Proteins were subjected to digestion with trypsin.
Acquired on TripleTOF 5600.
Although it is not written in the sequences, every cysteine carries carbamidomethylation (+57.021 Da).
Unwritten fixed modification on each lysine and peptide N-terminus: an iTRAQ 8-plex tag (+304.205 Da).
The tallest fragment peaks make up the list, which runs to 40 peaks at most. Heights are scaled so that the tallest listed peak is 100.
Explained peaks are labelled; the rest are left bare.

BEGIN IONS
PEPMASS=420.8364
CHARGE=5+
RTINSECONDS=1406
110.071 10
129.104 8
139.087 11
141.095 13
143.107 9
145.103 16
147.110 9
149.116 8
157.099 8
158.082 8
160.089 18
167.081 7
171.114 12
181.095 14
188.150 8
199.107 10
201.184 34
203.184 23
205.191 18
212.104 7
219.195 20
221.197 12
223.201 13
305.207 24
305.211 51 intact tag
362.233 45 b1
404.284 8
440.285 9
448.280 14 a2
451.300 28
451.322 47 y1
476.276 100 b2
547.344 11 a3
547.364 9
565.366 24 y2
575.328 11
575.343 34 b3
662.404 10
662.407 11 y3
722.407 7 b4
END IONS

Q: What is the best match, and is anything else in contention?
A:
- GNVFSSPTVSGTPNK - 0.99

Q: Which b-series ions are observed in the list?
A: b1, b2, b3 and b4.